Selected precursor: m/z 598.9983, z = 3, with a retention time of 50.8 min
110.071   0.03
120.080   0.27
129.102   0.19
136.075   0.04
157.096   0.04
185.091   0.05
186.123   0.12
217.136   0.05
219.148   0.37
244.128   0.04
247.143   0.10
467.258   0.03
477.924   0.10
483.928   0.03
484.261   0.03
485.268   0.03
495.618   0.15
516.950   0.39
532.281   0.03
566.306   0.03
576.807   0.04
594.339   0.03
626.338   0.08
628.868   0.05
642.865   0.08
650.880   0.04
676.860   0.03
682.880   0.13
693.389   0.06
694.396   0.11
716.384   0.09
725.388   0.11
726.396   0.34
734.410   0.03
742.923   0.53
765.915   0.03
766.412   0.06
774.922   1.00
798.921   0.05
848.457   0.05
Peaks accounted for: 576.81 y10^2+, 626.34 y11^2+ +V, 682.88 y12^2+ +I, 726.40 y13^2+ +S, 774.92 y14^2+ +P, 516.95 y14^3+, 848.46 y15^2+ +F, 247.14 b2 +VF, 485.27 y5-CH4SO, 594.34 y11-CH4SO^2+, 650.88 y12-CH4SO^2+, 694.40 y13-CH4SO^2+, 742.92 y14-CH4SO^2+, 765.92 y14-H2O^2+, 766.41 y14-NH3^2+, 219.15 a2, 129.10 internal VG-CO, 157.10 internal VG, 185.09 internal PS, 110.07 immonium H, 120.08 immonium F
Possible peptides:
1. VFPSIVGRPRHQGVM(ox)V 90%
Modified residues: oxidation on M15
Elemental formula: C80H131N25O20S
Monoisotopic mass: 1793.9723 Da
Precursor mass error: +0.4 ppm
Intensity explained: 77%
Backbone bonds with an ion: 6 of 15
Observed mass: 1793.973 Da

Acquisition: Organism of origin: Homo sapiens. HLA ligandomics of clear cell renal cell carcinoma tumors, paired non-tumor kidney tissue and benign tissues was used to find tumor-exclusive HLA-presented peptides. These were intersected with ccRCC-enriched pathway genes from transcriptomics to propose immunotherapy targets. The peptides were not produced by a protease digestion step. The measurements used LTQ Orbitrap as the mass spectrometer and HCD for fragmentation.